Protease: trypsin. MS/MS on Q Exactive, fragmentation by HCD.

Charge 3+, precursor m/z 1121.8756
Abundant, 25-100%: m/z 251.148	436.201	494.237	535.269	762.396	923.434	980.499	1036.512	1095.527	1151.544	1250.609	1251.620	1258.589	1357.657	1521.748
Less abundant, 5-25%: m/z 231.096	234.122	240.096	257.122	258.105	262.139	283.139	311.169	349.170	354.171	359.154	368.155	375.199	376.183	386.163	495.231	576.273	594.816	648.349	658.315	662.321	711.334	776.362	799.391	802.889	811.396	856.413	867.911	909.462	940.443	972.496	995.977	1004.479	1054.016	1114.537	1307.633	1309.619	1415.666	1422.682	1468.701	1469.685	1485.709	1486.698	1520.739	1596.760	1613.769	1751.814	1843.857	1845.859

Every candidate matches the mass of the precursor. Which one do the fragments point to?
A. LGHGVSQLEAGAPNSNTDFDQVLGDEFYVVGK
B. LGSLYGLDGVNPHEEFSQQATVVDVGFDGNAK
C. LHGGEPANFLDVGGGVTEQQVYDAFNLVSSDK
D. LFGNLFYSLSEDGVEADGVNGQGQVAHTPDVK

C: LHGGEPANFLDVGGGVTEQQVYDAFNLVSSDK.

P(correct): 99%
Fragment matches: 231.096 is internal TE; 240.096 is internal EQ-H2O; 251.148 is b2; 257.122 is internal QQ; 258.105 is internal EQ; 262.139 is y2; 283.139 is internal PAN; 349.170 is y3; 359.154 is internal TEQ; 368.155 is internal EQQ-H2O; 375.199 is internal NFL; 376.183 is internal FLD; 386.163 is internal EQQ; 436.201 is y4; 494.237 is b5; 535.269 is y5; 576.273 is b11^2+; 648.349 is y6; 658.315 is internal PANFLD; 662.321 is b7; 711.334 is b15^2+; 762.396 is y7; 776.362 is b8; 802.889 is b17-NH3^2+; 811.396 is b17^2+; 909.462 is y8; 923.434 is b9; 980.499 is y9; 1036.512 is b10; 1095.527 is y10; 1151.544 is b11; 1250.609 is b12; 1251.620 is b12 isotope; 1258.589 is y11; 1307.633 is b13; 1357.657 is y12; 1468.701 is y13-NH3; 1485.709 is y13; 1520.739 is b16; 1521.748 is b16 isotope; 1596.760 is y14-NH3; 1613.769 is y14; 1843.857 is y16